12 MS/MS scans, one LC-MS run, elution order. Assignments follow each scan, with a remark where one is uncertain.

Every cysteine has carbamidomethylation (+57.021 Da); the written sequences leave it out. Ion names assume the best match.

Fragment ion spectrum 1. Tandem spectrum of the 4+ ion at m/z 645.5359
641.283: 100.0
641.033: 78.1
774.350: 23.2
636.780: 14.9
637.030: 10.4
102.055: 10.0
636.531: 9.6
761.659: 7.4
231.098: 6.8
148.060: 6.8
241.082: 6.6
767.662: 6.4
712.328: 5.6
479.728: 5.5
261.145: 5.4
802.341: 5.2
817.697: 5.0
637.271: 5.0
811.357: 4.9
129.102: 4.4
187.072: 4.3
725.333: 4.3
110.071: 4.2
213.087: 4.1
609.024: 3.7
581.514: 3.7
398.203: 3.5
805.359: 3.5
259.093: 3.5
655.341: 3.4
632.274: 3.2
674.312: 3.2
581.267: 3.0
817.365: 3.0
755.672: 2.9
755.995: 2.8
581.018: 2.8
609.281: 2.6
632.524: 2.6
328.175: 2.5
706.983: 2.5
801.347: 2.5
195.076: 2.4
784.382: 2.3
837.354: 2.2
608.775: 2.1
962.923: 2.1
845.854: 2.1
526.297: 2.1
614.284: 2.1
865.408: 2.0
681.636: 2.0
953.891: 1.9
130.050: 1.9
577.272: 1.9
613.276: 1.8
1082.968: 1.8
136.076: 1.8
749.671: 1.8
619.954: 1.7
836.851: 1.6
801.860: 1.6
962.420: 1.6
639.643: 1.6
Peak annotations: 148.060 is y1, 261.145 is y2, 398.203 is y3, 526.297 is y4, 655.341 is y5, 328.175 is y5(2+), 784.382 is y6, 479.728 is y8(2+), 801.347 is y14(2+), 865.408 is y15(2+), 577.272 is y15(3+), 619.954 is y16(3+), 674.312 is y17(3+), 712.328 is y18(3+), 774.350 is y20(3+), 817.365 is y21(3+), 613.276 is y21(4+), 259.093 is b2, 811.357 is b21(3+), 130.050 is y1-H2O, 241.082 is b2-H2O, 802.341 is b14-H2O(2+), 845.854 is b15-H2O(2+), 953.891 is b17-H2O(2+), 102.055 is a1, 231.098 is a2, 641.033 is parent-H2O(4+), 641.283 is parent-NH3(4+), 187.072 is int. EG, 110.071 is imm(H), 136.076 is imm(Y), 817.697 is y21(3+)+i
Sequences that fit:
1. EEGENYQKGERGEDSSEEKHLE 0.99
Precursor error: +3.5 ppm; Share of listed intensity explained: 72%

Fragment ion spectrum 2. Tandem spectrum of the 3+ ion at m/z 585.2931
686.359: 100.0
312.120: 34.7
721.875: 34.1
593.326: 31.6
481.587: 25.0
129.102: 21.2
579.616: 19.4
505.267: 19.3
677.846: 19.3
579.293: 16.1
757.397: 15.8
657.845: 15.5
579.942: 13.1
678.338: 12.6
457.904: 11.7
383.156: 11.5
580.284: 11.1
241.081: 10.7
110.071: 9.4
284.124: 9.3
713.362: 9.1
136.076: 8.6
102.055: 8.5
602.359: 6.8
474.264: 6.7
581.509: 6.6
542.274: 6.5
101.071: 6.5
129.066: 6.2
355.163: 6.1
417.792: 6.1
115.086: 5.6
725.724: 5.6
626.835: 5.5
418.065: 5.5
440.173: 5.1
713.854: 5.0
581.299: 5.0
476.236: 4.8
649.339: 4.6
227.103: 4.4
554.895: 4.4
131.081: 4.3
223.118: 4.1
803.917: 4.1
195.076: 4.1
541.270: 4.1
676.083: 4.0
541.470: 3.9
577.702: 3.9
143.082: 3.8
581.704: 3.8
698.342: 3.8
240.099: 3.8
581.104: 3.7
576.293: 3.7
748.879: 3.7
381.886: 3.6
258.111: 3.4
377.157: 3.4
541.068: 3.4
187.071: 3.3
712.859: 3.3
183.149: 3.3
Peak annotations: 474.264 is y4, 602.359 is y5, 593.326 is y10(2+), 657.845 is y11(2+), 686.359 is y12(2+), 721.875 is y13(2+), 481.587 is y13(3+), 757.397 is y14(2+), 505.267 is y14(3+), 241.081 is b2, 312.120 is b3, 383.156 is b4, 440.173 is b5, 803.917 is b15(2+), 187.071 is y2-H2O, 649.339 is y11-NH3(2+), 677.846 is y12-NH3(2+), 712.859 is y13-H2O(2+), 713.362 is y13-NH3(2+), 748.879 is y14-NH3(2+), 284.124 is a3, 355.163 is a4, 579.293 is parent-H2O(3+), 579.616 is parent-NH3(3+), 115.086 is int. AA-CO, 129.066 is int. AG, 143.082 is int. AA, 240.099 is int. AGE-H2O, 258.111 is int. AGE, 101.071 is imm(Q), 102.055 is imm(E)
Sequences that fit:
1. (pyro)-QEAAGEGRNQQKLRGE 0.99
Precursor error: +4.1 ppm; Share of listed intensity explained: 69%

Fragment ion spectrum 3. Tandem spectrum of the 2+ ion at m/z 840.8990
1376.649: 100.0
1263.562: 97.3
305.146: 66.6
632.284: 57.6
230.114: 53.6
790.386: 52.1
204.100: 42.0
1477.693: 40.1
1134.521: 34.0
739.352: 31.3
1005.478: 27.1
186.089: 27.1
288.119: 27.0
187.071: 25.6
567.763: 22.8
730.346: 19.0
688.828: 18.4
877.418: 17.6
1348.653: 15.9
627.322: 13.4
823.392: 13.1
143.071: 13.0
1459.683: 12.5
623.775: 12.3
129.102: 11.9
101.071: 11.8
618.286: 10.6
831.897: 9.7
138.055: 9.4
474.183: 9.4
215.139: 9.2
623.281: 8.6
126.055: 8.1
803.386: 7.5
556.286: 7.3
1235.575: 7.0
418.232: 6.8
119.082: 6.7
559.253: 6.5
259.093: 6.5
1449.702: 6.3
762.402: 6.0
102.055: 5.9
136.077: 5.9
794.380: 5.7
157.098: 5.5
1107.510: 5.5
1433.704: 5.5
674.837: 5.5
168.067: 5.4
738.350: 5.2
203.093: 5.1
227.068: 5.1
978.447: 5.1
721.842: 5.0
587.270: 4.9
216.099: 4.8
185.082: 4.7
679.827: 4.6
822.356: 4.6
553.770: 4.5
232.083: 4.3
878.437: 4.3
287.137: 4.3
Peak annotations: 204.100 is y2, 305.146 is y3, 418.232 is y4, 157.098 is b2, 556.286 is b5, 627.322 is b6, 790.386 is b7, 877.418 is b8, 1005.478 is b9, 1134.521 is b10, 567.763 is b10(2+), 1263.562 is b11, 632.284 is b11(2+), 1376.649 is b12, 688.828 is b12(2+), 1477.693 is b13, 739.352 is b13(2+), 803.386 is b14(2+), 186.089 is y2-H2O, 187.071 is y2-NH3, 287.137 is y3-H2O, 288.119 is y3-NH3, 559.253 is b10-NH3(2+), 623.281 is b11-H2O(2+), 623.775 is b11-NH3(2+), 679.827 is b12-H2O(2+), 1459.683 is b13-H2O, 730.346 is b13-H2O(2+), 794.380 is b14-H2O(2+), 129.102 is a2, 1235.575 is a11, 1348.653 is a12, 1449.702 is a13, 831.897 is parent-H2O(2+), 215.139 is int. IT, 216.099 is int. SQ, 230.114 is int. TQ, 259.093 is int. EE, 474.183 is int. SQEE, 101.071 is imm(Q), 102.055 is imm(E), 136.077 is imm(Y)
Sequences that fit:
1. GVENRAYSQEEITQG 0.99
Precursor error: +5.0 ppm; Share of listed intensity explained: 87%

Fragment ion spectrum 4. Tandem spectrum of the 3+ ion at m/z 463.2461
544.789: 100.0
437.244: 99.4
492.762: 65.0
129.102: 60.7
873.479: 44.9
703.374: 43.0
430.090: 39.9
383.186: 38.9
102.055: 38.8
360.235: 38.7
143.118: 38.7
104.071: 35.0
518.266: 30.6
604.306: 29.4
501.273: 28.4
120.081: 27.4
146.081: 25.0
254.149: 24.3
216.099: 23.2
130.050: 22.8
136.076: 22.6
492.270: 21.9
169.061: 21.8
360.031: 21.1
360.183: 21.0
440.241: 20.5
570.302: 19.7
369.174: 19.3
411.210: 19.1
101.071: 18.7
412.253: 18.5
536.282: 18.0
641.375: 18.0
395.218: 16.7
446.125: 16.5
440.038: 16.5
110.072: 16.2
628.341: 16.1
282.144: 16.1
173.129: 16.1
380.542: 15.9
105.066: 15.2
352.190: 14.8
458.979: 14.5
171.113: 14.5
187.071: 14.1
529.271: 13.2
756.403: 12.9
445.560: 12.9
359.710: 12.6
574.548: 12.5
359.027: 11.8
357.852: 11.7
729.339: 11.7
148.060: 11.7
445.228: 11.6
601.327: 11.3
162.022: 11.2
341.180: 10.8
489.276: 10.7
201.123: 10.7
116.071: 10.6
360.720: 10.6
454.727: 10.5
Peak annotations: 489.276 is y4, 604.306 is y5, 703.374 is y6, 352.190 is y6(2+), 873.479 is y8, 437.244 is y8(2+), 501.273 is y9(2+), 544.789 is y10(2+), 601.327 is y11(2+), 187.071 is b2, 492.270 is y9-H2O(2+), 492.762 is y9-NH3(2+), 169.061 is b2-H2O, 282.144 is b3-H2O, 369.174 is b4-H2O, 102.055 is a1, 529.271 is int. DREK, 101.071 is imm(Q)
Sequences that fit:
1. EGLSQGLVDREKG 0.99
Precursor error: +4.4 ppm; Share of listed intensity explained: 40%

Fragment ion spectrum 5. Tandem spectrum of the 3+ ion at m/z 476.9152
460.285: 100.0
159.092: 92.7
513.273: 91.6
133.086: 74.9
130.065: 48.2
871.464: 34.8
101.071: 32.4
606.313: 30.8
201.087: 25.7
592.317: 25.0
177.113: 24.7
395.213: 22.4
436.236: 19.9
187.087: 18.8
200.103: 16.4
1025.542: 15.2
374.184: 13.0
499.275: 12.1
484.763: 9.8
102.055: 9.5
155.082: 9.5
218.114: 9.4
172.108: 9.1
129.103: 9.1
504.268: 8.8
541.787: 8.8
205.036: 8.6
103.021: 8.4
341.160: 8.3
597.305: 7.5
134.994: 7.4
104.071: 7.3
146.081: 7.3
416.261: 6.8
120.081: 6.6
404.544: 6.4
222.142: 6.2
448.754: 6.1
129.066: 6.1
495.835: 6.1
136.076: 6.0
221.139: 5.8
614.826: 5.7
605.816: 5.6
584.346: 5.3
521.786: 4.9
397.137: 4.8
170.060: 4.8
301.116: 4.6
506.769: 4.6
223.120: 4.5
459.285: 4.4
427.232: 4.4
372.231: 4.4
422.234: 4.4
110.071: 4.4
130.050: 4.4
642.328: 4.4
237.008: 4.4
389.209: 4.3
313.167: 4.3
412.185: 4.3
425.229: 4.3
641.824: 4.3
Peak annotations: 218.114 is y2, 871.464 is b8, 436.236 is b8(2+), 484.763 is b9(2+), 1025.542 is b10, 513.273 is b10(2+), 606.313 is b11(2+), 200.103 is y2-H2O, 201.087 is y2-NH3, 427.232 is b8-H2O(2+), 504.268 is b10-H2O(2+), 597.305 is b11-H2O(2+), 341.160 is int. PGW, 101.071 is imm(Q), 102.055 is imm(E), 159.092 is imm(W)
Sequences that fit:
1. REKGLSAEPGWQA 0.90
Precursor error: +5.6 ppm; Share of listed intensity explained: 42%

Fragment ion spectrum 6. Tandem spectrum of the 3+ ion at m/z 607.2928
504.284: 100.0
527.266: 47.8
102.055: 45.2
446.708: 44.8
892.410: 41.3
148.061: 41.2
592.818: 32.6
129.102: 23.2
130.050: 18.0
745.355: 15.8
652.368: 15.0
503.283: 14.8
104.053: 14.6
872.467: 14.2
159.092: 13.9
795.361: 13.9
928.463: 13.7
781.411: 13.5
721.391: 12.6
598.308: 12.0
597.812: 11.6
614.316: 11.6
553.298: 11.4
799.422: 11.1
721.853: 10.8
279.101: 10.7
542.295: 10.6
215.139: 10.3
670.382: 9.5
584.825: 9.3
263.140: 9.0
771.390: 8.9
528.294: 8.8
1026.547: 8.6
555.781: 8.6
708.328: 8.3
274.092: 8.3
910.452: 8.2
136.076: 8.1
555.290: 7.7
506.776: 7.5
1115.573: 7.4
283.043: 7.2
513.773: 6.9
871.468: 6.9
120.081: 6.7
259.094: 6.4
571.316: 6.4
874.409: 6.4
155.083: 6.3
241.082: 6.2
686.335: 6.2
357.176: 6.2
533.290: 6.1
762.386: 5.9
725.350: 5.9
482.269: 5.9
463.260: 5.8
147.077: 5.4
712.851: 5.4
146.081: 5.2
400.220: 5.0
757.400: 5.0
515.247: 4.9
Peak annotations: 148.061 is y1, 279.101 is y2, 708.328 is y6, 795.361 is y7, 892.410 is y8, 446.708 is y8(2+), 571.316 is b5, 670.382 is b6, 799.422 is b7, 928.463 is b8, 721.853 is b13(2+), 771.390 is b14(2+), 130.050 is y1-H2O, 553.298 is b5-H2O, 652.368 is b6-H2O, 781.411 is b7-H2O, 910.452 is b8-H2O, 712.851 is b13-H2O(2+), 762.386 is b14-H2O(2+), 102.055 is a1, 215.139 is a2, 241.082 is int. EE-H2O, 259.094 is int. EE, 400.220 is int. PSSK, 515.247 is int. PSSKD, 614.316 is int. PSSKDV, 104.053 is imm(M)
Sequences that fit:
1. ELKEAVEEPSSKDVME 0.99
Precursor error: +0.5 ppm; Share of listed intensity explained: 45%

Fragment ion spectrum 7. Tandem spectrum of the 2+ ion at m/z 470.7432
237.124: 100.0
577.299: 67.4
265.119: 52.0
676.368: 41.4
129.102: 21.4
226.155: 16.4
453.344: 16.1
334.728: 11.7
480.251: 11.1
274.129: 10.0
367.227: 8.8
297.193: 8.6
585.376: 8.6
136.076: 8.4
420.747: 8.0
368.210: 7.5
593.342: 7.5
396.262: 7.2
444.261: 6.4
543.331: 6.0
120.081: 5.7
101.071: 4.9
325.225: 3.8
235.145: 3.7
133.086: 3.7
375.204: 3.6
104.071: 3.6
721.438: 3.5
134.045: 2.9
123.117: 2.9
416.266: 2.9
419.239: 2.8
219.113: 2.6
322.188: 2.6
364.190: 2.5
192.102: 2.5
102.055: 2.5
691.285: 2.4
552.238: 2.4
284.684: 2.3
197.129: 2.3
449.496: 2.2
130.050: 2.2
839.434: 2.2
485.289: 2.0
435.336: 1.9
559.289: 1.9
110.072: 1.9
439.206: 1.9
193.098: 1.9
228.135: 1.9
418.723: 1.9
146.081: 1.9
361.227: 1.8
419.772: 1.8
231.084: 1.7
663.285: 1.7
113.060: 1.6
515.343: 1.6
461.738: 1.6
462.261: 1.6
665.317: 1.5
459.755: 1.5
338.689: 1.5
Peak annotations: 134.045 is y1, 480.251 is y4, 577.299 is y5, 676.368 is y6, 338.689 is y6(2+), 839.434 is y7, 265.119 is b2, 364.190 is b3, 559.289 is y5-H2O, 237.124 is a2, 461.738 is parent-H2O(2+), 197.129 is int. VP, 219.113 is int. AF, 226.155 is int. PK, 297.193 is int. PKA, 325.225 is int. VPK, 396.262 is int. VPKA, 444.261 is int. PKAF, 120.081 is imm(F), 136.076 is imm(Y)
Sequences that fit:
1. TYVPKAFD 0.99
Precursor error: +1.8 ppm; Share of listed intensity explained: 65%

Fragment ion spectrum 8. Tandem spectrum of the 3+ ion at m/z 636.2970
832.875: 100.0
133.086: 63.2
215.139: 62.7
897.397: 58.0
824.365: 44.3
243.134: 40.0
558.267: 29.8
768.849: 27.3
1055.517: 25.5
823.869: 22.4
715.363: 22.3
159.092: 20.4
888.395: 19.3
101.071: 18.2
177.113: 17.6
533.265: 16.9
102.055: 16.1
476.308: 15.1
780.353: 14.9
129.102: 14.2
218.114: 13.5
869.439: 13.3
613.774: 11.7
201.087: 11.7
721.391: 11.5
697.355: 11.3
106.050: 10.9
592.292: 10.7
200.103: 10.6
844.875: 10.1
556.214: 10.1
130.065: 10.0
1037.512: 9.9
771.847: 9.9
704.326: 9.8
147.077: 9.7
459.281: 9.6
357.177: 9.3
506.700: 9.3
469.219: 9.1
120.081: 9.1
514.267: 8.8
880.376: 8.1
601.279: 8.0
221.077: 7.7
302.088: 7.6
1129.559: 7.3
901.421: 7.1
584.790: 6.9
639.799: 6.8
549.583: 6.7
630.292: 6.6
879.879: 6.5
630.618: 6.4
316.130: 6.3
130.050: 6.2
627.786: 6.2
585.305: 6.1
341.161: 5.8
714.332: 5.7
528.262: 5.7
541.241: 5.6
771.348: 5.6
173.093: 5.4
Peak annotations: 106.050 is y1, 221.077 is y2, 880.376 is y7, 639.799 is y10(2+), 704.326 is y11(2+), 768.849 is y12(2+), 832.875 is y13(2+), 897.397 is y14(2+), 243.134 is b2, 901.421 is b14(2+), 823.869 is y13-H2O(2+), 824.365 is y13-NH3(2+), 888.395 is y14-H2O(2+), 215.139 is a2, 630.292 is parent-H2O(3+), 630.618 is parent-NH3(3+), 316.130 is int. EW, 101.071 is imm(Q), 102.055 is imm(E), 159.092 is imm(W)
Sequences that fit:
1. LEQEEERLSKEWEDS 0.99
Precursor error: +5.2 ppm; Share of listed intensity explained: 49%

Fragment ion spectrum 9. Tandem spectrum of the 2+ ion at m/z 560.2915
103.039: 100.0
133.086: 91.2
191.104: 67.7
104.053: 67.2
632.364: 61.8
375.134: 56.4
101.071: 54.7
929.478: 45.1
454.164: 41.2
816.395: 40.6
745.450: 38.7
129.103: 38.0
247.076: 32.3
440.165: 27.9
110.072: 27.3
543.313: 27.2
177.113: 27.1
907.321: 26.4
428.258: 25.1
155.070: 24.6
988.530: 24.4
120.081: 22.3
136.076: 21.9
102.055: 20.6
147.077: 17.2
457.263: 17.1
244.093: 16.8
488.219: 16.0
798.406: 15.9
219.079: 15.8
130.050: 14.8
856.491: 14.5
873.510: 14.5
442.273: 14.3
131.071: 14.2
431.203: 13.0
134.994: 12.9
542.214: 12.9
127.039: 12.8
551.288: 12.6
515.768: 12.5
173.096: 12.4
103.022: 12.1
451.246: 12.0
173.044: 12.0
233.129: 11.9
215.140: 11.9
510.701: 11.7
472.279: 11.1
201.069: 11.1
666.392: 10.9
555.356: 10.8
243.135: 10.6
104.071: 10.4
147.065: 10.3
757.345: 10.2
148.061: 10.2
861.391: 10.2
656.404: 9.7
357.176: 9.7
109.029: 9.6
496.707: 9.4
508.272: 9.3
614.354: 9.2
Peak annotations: 191.104 is y2, 632.364 is y6, 745.450 is y7, 873.510 is y8, 988.530 is y9, 247.076 is b2, 375.134 is b3, 488.219 is b4, 816.395 is b7, 929.478 is b8, 515.768 is b9(2+), 543.313 is y5-H2O, 614.354 is y6-H2O, 219.079 is a2, 551.288 is parent-H2O(2+), 357.176 is int. DQL, 472.279 is int. KELT, 101.071 is imm(Q), 102.055 is imm(E), 104.053 is imm(M)
Sequences that fit:
1. MDQLAKELTA 0.99
Precursor error: +3.8 ppm; Share of listed intensity explained: 42%

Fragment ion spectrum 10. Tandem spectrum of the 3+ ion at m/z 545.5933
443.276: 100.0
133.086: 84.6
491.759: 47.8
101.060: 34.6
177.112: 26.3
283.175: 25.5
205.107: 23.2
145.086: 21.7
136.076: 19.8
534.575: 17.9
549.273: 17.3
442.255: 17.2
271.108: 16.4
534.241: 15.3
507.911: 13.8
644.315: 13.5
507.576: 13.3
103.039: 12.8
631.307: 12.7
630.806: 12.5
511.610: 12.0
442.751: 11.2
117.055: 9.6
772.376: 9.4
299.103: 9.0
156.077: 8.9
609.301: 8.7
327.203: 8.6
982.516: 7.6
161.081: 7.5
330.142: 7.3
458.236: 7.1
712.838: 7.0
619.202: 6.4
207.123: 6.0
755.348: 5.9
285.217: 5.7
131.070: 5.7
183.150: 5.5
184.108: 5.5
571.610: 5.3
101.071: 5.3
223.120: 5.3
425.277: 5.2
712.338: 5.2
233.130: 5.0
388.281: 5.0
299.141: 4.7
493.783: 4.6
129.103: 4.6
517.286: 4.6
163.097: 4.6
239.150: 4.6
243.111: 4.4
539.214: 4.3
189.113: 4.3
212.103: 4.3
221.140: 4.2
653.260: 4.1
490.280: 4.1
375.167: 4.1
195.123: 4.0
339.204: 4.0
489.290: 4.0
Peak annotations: 156.077 is y1, 243.111 is y2, 330.142 is y3, 458.236 is y4, 644.315 is y5, 772.376 is y6, 982.516 is y8, 491.759 is y8(2+), 549.273 is y9(2+), 630.806 is y10(2+), 712.338 is y11(2+), 507.576 is y12(3+), 212.103 is b2, 375.167 is b3, 653.260 is b5, 755.348 is y6-NH3, 184.108 is a2, 339.204 is int. PLQ, 539.214 is int. PYYD, 101.071 is imm(Q), 136.076 is imm(Y), 507.911 is y12(3+)+i, 631.307 is y10(2+)+i, 712.838 is y11(2+)+i
Sequences that fit:
1. NPYYDPLQWKSSH 0.99
Precursor error: +3.4 ppm; Share of listed intensity explained: 30%

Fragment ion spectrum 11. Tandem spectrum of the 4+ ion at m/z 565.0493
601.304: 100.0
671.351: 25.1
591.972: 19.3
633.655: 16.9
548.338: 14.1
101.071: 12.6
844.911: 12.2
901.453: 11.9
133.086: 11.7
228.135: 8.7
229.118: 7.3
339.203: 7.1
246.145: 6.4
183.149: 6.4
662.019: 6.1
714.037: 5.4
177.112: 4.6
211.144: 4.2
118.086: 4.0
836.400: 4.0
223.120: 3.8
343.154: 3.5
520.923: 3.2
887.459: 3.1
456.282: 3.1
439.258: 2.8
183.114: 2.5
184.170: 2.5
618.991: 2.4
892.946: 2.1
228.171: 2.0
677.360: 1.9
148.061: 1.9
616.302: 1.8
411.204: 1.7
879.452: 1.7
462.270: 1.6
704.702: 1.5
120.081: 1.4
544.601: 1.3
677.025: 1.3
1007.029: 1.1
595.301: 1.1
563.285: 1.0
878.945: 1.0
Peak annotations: 246.145 is y2, 456.282 is y4, 601.304 is b5, 901.453 is b8, 544.601 is b13(3+), 671.351 is b17(3+), 228.135 is y2-H2O, 892.946 is b15-NH3(2+), 183.149 is int. IP-CO, 211.144 is int. IP, 101.071 is imm(Q)
Sequences that fit:
1. EESVRQATKRMWELGIPLD-(amid) 0.80
2. VEVKKAARAASLQEEGTADGAGV 0.05
More than one sequence is compatible with the scan.

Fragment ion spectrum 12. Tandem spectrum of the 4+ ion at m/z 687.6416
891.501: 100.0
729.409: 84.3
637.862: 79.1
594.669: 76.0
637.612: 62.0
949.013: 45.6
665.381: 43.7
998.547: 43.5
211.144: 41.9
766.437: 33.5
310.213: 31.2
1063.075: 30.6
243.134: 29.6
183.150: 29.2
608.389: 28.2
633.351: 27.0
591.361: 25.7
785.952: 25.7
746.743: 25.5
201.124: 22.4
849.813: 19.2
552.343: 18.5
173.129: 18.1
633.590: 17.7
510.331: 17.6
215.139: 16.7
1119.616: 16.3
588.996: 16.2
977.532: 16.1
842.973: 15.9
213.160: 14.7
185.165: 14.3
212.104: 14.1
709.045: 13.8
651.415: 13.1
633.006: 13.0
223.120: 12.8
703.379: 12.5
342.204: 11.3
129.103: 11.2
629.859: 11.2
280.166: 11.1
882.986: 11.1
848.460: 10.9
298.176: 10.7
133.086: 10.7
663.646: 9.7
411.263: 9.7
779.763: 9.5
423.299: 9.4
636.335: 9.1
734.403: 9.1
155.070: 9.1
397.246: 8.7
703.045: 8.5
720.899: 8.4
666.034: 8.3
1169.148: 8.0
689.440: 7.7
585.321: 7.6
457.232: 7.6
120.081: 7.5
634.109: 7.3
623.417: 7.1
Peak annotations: 629.859 is y10(2+), 665.381 is y11(2+), 729.409 is y12(2+), 785.952 is y13(2+), 842.973 is y14(2+), 891.501 is y15(2+), 594.669 is y15(3+), 949.013 is y16(2+), 633.006 is y16(3+), 998.547 is y17(2+), 666.034 is y17(3+), 1063.075 is y18(2+), 709.045 is y18(3+), 1119.616 is y19(2+), 746.743 is y19(3+), 1169.148 is y20(2+), 779.763 is y20(3+), 849.813 is y22(3+), 637.612 is y22(4+), 201.124 is b2, 298.176 is b3, 411.263 is b4, 510.331 is b5, 623.417 is b6, 129.103 is y1-H2O, 720.899 is y12-NH3(2+), 882.986 is y15-NH3(2+), 280.166 is b3-H2O, 173.129 is a2, 183.150 is int. PL-CO, 185.165 is int. LV-CO, 211.144 is int. PL, 212.104 is int. PN, 213.160 is int. LV, 215.139 is int. LE-CO, 243.134 is int. LE, 310.213 is int. PLV, 342.204 is int. VLE, 397.246 is int. SPLV, 423.299 is int. PLVL, 457.232 is int. LEVD, 552.343 is int. PLVLE, 637.862 is y22(4+)+i
Sequences that fit:
1. LSPLVLEVDPNIQAVRTQEKEQIK 0.99
Precursor error: +5.2 ppm; Share of listed intensity explained: 79%

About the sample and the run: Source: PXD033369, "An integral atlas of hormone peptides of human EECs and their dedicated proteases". Material from Homo sapiens was analysed. Human ileum-derived organoids with doxycycline-inducible NEUROG3 were differentiated into enteroendocrine cells to study prohormone processing. CRISPR-Cas9 knockouts of hormone-processing proteases (PCSK1, PCSK2, PCSK1/PCSK2, CPE, CPB1 and others) were compared with parental and wild-type sibling clones by peptidomics of intracellular lysates and stimulated secretomes, in technical triplicates. Conditions of this sample: genotype: wild type. No protease was used to prepare these peptides. MS used: Orbitrap Exploris 480.